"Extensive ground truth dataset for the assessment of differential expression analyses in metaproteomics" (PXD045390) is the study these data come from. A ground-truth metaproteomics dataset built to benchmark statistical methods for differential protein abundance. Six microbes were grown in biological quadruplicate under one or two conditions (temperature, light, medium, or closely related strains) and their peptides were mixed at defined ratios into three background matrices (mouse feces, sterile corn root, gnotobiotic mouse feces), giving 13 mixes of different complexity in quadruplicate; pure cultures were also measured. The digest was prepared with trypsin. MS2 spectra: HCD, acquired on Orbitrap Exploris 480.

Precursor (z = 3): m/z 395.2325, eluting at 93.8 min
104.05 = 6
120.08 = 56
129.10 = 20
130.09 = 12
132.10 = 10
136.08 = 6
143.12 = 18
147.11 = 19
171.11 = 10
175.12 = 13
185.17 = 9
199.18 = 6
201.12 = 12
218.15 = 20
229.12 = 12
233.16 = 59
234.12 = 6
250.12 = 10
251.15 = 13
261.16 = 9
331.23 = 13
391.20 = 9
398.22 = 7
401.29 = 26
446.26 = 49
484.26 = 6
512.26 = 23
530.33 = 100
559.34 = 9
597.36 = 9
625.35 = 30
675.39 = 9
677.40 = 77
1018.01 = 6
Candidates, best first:
1. IHFNLIDLAK - 0.99
Theoretical neutral mass: 1182.6761 Da
Explained intensity: 42%
Order not fixed by the main ion series: I1-H2
Peak identities: 120.08 = imm(F) | 129.10 = y1-H2O | 130.09 = y1-NH3 | 147.11 = y1 | 201.12 = y2-NH3 | 218.15 = y2 | 251.15 = b2 | 331.23 = y3 | 398.22 = b3 | 446.26 = y4 | 512.26 = b4 | 559.34 = y5 | 597.36 = a5 | 625.35 = b5